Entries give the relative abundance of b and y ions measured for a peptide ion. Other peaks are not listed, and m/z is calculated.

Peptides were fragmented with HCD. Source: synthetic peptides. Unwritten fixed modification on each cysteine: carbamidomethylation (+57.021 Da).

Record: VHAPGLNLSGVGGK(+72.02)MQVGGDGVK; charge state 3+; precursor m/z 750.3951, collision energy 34
147.11 47 y1
237.13 25 b2
246.18 8 y2
303.20 26 y3
308.17 80 b3
316.17 9 y7++
401.73 10 b8++
418.23 7 y4
475.25 21 y5
532.27 100 y6
545.78 5 y10++
575.33 21 b6
631.34 51 y7
689.37 47 b7
759.40 27 y8
802.46 21 b8
889.49 9 b9
890.44 59 y9
946.51 42 b10
1045.58 17 b11
1090.56 8 y10
1102.60 11 b12
1147.58 19 y11
1159.62 8 b13
1204.60 73 y12
1360.69 11 y14

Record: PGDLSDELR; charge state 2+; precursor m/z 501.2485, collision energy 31
155.08 24 b2
175.12 62 y1
270.11 63 b3
288.20 47 y2
383.19 12 b4
417.25 25 y3
470.22 3 b5
585.25 6 b6
619.30 49 y5
714.29 3 b7
732.39 31 y6
827.38 1 b8
847.42 29 y7
904.44 100 y8

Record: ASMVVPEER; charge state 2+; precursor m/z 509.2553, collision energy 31
159.08 19 b2
175.12 43 y1
265.63 3 y4++
290.12 21 b3
304.16 30 y2
364.70 2 y6++
389.19 24 b4
433.20 2 y3
473.74 1 y8++
530.26 100 y4
629.33 73 y5
728.39 54 y6
859.43 19 y7
946.47 3 y8

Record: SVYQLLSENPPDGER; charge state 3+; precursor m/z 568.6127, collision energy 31
175.12 34 y1
181.10 11 y3++
187.11 37 b2
287.14 15 y5++
304.16 1 y2
335.66 96 y6++
350.17 7 b3
361.18 48 y3
392.68 4 y7++
476.21 12 y4
478.23 14 b4
573.26 90 y5
591.31 17 b5
670.32 100 y6
704.40 12 b6
759.37 1 y13++
784.36 26 y7
913.40 3 y8
1000.43 14 y9
1034.52 4 b9
1113.52 1 y10
1226.60 2 y11

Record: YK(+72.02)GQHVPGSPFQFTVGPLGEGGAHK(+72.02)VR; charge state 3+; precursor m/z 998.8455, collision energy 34
175.12 18 y1
274.19 7 y2
364.19 9 b2
421.21 3 b3
474.30 7 y3
491.76 9 y9++
513.75 3 b9++
548.30 3 y10++
549.27 2 b4
562.28 4 b10++
596.83 16 y11++
611.36 10 y4
625.34 17 y12++
635.81 4 b11++
674.87 3 y13++
682.40 3 y5
686.33 19 b5
699.84 11 b12++
725.39 2 y14++
739.42 5 y6
773.38 3 b13++
785.39 69 b6
796.44 39 y7
823.90 2 b14++
925.48 16 y8
939.47 5 b8
982.51 45 y9
1026.50 19 b9
1095.59 11 y10
1105.57 6 y21++
1192.64 53 y11
1249.66 100 y12
1270.62 12 b11
1348.73 23 y13
1398.68 5 b12
1410.71 3 b26++
1449.78 21 y14
1545.75 3 b13
1596.85 9 y15
1745.86 3 b15
1802.89 2 b16

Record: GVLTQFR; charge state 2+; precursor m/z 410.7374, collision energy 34
157.10 22 b2
175.12 37 y1
270.18 2 b3
322.19 15 y2
450.25 31 y3
551.29 93 y4
646.36 16 b6
664.38 100 y5